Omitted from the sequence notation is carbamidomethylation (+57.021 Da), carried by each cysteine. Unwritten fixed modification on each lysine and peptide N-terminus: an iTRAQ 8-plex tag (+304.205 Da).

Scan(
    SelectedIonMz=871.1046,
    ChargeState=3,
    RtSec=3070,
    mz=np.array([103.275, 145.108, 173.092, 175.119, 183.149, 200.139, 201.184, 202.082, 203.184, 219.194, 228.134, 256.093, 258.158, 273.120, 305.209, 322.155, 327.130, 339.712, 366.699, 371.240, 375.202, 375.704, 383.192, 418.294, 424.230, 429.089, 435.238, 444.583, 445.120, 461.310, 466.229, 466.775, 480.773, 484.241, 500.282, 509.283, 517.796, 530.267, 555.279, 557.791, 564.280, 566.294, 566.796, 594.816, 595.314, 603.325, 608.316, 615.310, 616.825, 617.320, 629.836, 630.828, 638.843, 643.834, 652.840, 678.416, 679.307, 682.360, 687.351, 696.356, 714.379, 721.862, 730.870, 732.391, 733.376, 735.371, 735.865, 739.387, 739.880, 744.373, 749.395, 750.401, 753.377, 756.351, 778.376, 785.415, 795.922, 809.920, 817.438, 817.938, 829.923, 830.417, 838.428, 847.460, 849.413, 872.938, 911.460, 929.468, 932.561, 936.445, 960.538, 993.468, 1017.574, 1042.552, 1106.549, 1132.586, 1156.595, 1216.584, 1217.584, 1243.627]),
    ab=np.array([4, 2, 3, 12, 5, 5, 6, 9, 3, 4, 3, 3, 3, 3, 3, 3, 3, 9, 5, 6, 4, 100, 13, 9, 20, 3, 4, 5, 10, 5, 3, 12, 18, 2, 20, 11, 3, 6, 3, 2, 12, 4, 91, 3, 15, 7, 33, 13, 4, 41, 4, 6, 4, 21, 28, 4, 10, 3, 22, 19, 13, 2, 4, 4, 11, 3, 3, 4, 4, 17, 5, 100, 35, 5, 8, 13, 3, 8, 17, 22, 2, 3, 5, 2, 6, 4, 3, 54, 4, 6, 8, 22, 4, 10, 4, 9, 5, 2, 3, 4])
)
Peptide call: RSSDPLGDTASNLGSAVDELM[Oxidation]R (0.99)
Mods: oxidation on M21; Share of listed intensity explained: 79%; Bonds covered: 19 of 21; Observed mass: 2610.292 Da; Stretches of unproven order: S2-D4
Marked peaks: internal TA 173.092 | y1+ 175.119 | internal NL-CO 200.139 | internal SN 202.082 | internal NL 228.134 | y2-CH4SO+ 258.158 | internal ASN 273.120 | cleaved tag 305.209 | y2+ 322.155 | b4-H2O++ 366.699 | y3-CH4SO+ 371.240 | b4++ 375.704 | internal DPLG 383.192 | b5++ 424.230 | y3+ 435.238 | b1+ 461.310 | b6++ 480.773 | internal PLGDT 484.241 | b7-H2O++ 500.282 | b7++ 509.283 | internal PLGDTA 555.279 | b8-H2O++ 557.791 | y4+ 564.280 | b8++ 566.796 | b9-H2O++ 608.316 | y5-CH4SO+ 615.310 | b9++ 617.320 | b10-H2O++ 643.834 | b10++ 652.840 | y5+ 679.307 | b11-H2O++ 687.351 | b11++ 696.356 | y6-CH4SO+ 714.379 | b4-H2O+ 732.391 | b4-NH3+ 733.376 | b12-H2O++ 744.373 | b4+ 750.401 | b12++ 753.377 | y6+ 778.376 | y7-CH4SO+ 785.415 | b13++ 809.920 | b14-NH3++ 829.923 | b14-NH3++ isotope 830.417 | b14++ 838.428 | b5+ 847.460 | y7+ 849.413 | b15-H2O++ 872.938 | y9-CH4SO+ 929.468 | y8+ 936.445 | b6+ 960.538 | y9+ 993.468 | y10-CH4SO+ 1042.552 | y10+ 1106.549 | b8+ 1132.586 | y11-CH4SO+ 1156.595 | y12-CH4SO+ 1243.627

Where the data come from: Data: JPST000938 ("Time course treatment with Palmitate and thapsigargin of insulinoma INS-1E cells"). Organism: Rattus rattus. Experimental condition: material: INS-1E insulinoma cells; strain: INS-1E. The enzyme used for digestion was trypsin. Mass spectrometer: LTQ Orbitrap Velos. Fragmentation method: HCD.